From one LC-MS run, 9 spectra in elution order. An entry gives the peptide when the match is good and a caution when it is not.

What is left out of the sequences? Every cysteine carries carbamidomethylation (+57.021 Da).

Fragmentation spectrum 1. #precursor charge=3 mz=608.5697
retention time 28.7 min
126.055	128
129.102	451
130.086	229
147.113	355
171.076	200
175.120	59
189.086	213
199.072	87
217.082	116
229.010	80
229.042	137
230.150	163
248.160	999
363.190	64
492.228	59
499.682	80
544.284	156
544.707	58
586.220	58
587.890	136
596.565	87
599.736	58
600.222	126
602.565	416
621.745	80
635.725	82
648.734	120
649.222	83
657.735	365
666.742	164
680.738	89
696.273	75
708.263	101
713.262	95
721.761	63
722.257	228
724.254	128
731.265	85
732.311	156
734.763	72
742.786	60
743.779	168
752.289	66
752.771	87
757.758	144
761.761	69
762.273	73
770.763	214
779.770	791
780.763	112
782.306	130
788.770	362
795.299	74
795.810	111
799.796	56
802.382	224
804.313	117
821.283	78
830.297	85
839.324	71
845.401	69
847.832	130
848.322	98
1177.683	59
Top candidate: ESSESTNTTIEDEDTK and a calcium ion in place of two protons (+37.947 Da), position not fixed by the fragments
ID confidence: 0.40
Observed mass: 1822.687 Da
Interpreted peaks: y1 at 147.11, y2 at 248.16, y3 at 363.19, y4 at 492.23, y12²⁺ at 696.27, y14²⁺ at 804.31, y15²⁺ at 847.83, b2 at 217.08, y1-H2O at 129.10, y1-NH3 at 130.09, y2-H2O at 230.15, y13-NH3²⁺ at 752.29, y14-H2O²⁺ at 795.30, y14-NH3²⁺ at 795.81, y15-NH3²⁺ at 839.32, b2-H2O at 199.07, a2 at 189.09, p-H2O³⁺ at 602.57

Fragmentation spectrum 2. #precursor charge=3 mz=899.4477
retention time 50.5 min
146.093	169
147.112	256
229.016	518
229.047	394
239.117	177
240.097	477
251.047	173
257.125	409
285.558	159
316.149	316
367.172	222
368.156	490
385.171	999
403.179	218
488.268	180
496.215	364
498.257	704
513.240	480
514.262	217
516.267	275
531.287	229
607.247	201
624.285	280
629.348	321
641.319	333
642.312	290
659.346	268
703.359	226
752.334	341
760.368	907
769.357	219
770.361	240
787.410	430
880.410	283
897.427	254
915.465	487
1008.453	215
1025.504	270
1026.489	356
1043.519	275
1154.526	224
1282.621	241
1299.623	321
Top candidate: SDLSLIQQQQQQQQQQQQQQKQ
ID confidence: 0.90
Modified residues: none | Calculated mass: 2695.3274 Da | Mass error: -2.3 ppm | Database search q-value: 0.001 | Observed mass: 2695.321 Da | Peptide ends: one end was not made by the enzyme
Interpreted peaks: y4 at 531.29, y5 at 659.35, y6 at 787.41, y7 at 915.47, y8 at 1043.52, y10 at 1299.62, b3 at 316.15, b4 at 403.18, b5 at 516.27, b6 at 629.35, y4-NH3 at 514.26, y5-NH3 at 642.31, y8-NH3 at 1026.49, y10-NH3 at 1282.62, b4-H2O at 385.17, b5-H2O at 498.26, a5 at 488.27, int QQ at 257.13, int QQQQ at 513.24

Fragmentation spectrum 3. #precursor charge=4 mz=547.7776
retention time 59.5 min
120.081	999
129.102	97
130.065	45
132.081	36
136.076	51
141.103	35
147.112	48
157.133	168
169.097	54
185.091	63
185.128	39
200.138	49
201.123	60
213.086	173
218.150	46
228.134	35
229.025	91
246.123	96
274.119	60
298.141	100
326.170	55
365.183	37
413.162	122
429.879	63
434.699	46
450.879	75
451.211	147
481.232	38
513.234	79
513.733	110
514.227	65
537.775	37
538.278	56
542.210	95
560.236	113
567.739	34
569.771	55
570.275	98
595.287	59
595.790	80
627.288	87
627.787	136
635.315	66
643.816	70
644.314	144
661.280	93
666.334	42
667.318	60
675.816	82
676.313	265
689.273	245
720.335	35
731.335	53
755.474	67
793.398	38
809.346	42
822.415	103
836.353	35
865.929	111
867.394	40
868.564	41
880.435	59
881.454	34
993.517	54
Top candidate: AISWSPDSTHLLSASGDKTSK
ID confidence: 0.90
Modified residues: none | Calculated mass: 2187.0808 Da | Mass error: +0.2 ppm | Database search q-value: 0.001 | Observed mass: 2187.081 Da | Peptide ends: one end was not made by the enzyme
Interpreted peaks: y1 at 147.11, y8 at 793.40, y9 at 880.44, y10 at 993.52, y16²⁺ at 822.42, y17²⁺ at 865.93, b2 at 185.13, y1-H2O at 129.10, a2 at 157.13

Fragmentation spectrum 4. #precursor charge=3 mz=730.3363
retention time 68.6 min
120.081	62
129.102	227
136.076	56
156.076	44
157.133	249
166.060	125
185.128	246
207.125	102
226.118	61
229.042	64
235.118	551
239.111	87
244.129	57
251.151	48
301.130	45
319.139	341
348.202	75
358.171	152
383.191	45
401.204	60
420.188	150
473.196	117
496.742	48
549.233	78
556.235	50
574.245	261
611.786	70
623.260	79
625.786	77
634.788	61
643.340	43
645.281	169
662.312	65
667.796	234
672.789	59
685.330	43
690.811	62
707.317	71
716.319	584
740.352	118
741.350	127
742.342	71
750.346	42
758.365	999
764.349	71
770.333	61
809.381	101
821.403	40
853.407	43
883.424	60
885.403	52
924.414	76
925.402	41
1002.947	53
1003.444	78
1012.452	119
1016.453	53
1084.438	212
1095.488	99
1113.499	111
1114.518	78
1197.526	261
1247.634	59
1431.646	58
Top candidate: LATDKNDPHLCDFIETHY
ID confidence: 0.99
Modified residues: only the fixed ones | Calculated mass: 2187.9895 Da | Mass error: -1.1 ppm | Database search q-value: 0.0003 | Observed mass: 2187.987 Da | Peptide ends: one end was not made by the enzyme
Interpreted peaks: y2 at 319.14, y3 at 420.19, y4 at 549.23, y5 at 662.31, y6 at 809.38, y7 at 924.41, y8 at 1084.44, y9 at 1197.53, y10²⁺ at 667.80, y11 at 1431.65, y11²⁺ at 716.32, y16²⁺ at 1002.95, b2 at 185.13, b4 at 401.20, b6 at 643.34, b7 at 758.37, b9²⁺ at 496.74, b12²⁺ at 690.81, b13²⁺ at 764.35, b15²⁺ at 885.40, y2-H2O at 301.13, y11-H2O²⁺ at 707.32, b4-H2O at 383.19, b7-H2O at 740.35, b7-NH3 at 741.35, a2 at 157.13, int PH-CO at 207.13, int PH at 235.12, int TH at 239.11, int DK at 244.13, int HL at 251.15, int PHL at 348.20, int DKN at 358.17, int DKND at 473.20, int PHLCD at 623.26, int PHLCDF at 770.33, immonium F at 120.08, immonium Y at 136.08, y16²⁺+i at 1003.44

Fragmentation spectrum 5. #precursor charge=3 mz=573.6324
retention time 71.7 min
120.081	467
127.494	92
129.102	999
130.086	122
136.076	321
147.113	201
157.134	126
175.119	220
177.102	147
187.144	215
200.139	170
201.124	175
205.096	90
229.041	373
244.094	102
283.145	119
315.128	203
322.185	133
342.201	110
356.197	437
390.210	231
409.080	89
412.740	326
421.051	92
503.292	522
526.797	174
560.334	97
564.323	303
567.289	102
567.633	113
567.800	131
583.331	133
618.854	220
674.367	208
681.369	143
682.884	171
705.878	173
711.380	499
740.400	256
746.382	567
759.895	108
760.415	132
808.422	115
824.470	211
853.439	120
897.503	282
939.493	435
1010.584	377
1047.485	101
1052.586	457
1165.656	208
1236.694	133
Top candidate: VTRPQELDLTHQGQP
ID confidence: 0.70
Observed mass: 1717.875 Da
Interpreted peaks: y13²⁺ at 759.90, b2 at 201.12, b6 at 711.38, b6²⁺ at 356.20, b7 at 824.47, b7²⁺ at 412.74, b8 at 939.49, b9 at 1052.59, b9²⁺ at 526.80, y3-H2O at 283.15, b5-H2O at 564.32, p-H2O³⁺ at 567.63

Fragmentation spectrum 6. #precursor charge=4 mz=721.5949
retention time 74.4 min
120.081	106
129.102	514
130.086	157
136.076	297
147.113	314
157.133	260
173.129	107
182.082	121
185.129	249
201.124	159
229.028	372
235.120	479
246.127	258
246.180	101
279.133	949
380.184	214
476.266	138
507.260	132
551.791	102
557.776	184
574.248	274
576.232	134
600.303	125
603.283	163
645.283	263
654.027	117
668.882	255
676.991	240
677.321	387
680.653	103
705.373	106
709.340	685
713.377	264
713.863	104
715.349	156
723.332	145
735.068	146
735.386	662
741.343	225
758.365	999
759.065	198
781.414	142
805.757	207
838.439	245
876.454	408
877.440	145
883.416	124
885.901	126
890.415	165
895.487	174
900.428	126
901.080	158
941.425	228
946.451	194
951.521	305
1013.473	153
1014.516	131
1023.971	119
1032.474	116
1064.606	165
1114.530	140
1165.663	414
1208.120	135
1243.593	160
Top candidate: LATDKNDPHLCDFIETHYLN(-nh3)EQVK
ID confidence: 0.50
Close rivals: LATDKNDPHLCDFIETHYLNEQ(-nh3)VK (0.25)
Positional isomers that this scan does not fully resolve.
Observed mass: 2882.350 Da
Interpreted peaks for the leading candidate: y1 at 147.11, y2 at 246.18, y5 at 600.30, y6 at 713.38, y7 at 876.45, y8²⁺ at 507.26, y9²⁺ at 557.78, y10 at 1243.59, y15²⁺ at 946.45, y16³⁺ at 676.99, y17³⁺ at 709.34, y22³⁺ at 900.43, b2 at 185.13, b7 at 758.37, y1-H2O at 129.10, y1-NH3 at 130.09, b7-NH3 at 741.34, a2 at 157.13, immonium F at 120.08, immonium Y at 136.08, y16³⁺+i at 677.32

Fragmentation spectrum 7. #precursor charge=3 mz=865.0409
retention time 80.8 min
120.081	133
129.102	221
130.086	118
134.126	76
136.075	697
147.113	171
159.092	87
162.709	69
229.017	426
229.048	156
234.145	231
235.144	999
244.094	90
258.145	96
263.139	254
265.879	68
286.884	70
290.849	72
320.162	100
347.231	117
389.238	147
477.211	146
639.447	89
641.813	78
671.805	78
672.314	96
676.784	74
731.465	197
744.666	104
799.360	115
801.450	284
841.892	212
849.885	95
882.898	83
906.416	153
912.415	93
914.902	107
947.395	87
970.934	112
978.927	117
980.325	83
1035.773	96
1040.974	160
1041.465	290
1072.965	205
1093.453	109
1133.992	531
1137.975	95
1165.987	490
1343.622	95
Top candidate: YVGEGMEEGEFSEAREDM(ox)AALEK
ID confidence: 0.55
Close rivals: YVGEGM(ox)EEGEFSEAREDMAALEK (0.35)
Positional isomers that this scan does not fully resolve.
Observed mass: 2592.101 Da
Interpreted peaks for the leading candidate: y1 at 147.11, y3 at 389.24, y15²⁺ at 849.89, y17²⁺ at 978.93, y19²⁺ at 1072.97, y21²⁺ at 1165.99, b2 at 263.14, b3 at 320.16, y1-H2O at 129.10, y1-NH3 at 130.09, y2-H2O at 258.15, y21-CH4SO²⁺ at 1133.99, a2 at 235.14, int GEG at 244.09, immonium F at 120.08, immonium Y at 136.08

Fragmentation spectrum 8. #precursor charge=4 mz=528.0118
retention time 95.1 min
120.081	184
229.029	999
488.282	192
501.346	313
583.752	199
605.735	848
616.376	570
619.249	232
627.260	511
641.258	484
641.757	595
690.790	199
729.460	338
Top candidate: GHYTEGAELVDAVLDVVRK + a calcium ion in place of two protons (+37.947 Da) (site open)
ID confidence: 0.40
Observed mass: 2108.018 Da
Interpreted peaks: y4 at 501.35, y5 at 616.38, y6 at 729.46, b11²⁺ at 605.74, b12²⁺ at 641.26, b13²⁺ at 690.79, b12²⁺+i at 641.76

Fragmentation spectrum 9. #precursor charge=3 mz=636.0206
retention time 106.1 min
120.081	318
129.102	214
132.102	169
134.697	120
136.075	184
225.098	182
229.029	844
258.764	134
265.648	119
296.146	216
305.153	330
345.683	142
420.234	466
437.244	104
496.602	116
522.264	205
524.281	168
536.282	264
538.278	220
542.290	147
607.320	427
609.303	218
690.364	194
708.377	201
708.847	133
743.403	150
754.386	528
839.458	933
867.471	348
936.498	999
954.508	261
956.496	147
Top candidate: ADIVHAFLSIPSLSHSVL
ID confidence: 0.75
Close rivals: ADIVHAFLSIPSLSHSVI (0.15)
Leucine and isoleucine cannot be told apart here.
Observed mass: 1905.040 Da
Interpreted peaks for the leading candidate: y1 at 132.10, y5 at 542.29, y8 at 839.46, y8²⁺ at 420.23, b5 at 536.28, b6 at 607.32, b7 at 754.39, b8 at 867.47, b9 at 954.51, y5-H2O at 524.28, b9-H2O at 936.50, int SH at 225.10, int PSLSH at 522.26, immonium F at 120.08

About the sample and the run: In terms of species, the sample is from Homo sapiens. Recorded for this sample: material: frontal cortex; clinical group: Alzheimer's disease. Digest: trypsin. Instrument: Orbitrap Eclipse; fragmentation: HCD.